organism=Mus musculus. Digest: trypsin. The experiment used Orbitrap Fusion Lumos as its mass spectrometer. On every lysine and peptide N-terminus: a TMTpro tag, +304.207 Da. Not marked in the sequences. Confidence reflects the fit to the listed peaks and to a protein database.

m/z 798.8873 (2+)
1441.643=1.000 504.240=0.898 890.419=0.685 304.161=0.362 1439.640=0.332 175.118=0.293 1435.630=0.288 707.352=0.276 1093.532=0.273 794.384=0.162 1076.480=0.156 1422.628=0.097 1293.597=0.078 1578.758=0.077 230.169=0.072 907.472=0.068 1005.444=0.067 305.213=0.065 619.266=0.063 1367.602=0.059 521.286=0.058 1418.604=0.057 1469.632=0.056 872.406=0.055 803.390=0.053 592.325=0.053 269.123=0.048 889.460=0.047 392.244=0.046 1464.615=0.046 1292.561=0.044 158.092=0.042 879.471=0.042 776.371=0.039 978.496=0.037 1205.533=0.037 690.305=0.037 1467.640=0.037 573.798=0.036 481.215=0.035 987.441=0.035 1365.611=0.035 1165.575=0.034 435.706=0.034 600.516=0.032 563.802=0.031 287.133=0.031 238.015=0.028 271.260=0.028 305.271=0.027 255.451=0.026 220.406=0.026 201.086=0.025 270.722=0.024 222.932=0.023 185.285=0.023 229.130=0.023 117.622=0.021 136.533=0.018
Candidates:
1) SEADSLADAEER [almost certain]
Modifications: only the fixed ones
Molecular formula: C58[13C]7H106N16[15N]2O28
Mass error: +0.1 ppm
Intensity explained: 60%
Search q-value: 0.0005
Specificity: one end was not made by the enzyme
Residues whose order the peaks leave open: A9-E10
Peak assignments: 504.240 is y4, 890.419 is y8, 304.161 is y2, 175.118 is y1, 707.352 is b4, 1093.532 is b8, 794.384 is b5, 1076.480 is y10, 1293.597 is b10, 907.472 is b6, 1005.444 is y9, 305.213 is intact tag, 619.266 is y5, 521.286 is b2, 872.406 is y8-18, 803.390 is y7, 592.325 is b3, 889.460 is b6-18, 392.244 is b1, 158.092 is y1-17, 879.471 is a6, 776.371 is b5-18, 978.496 is b7, 1205.533 is y11, 690.305 is y6, 987.441 is y9-18, 287.133 is y2-17, 201.086 is internal EA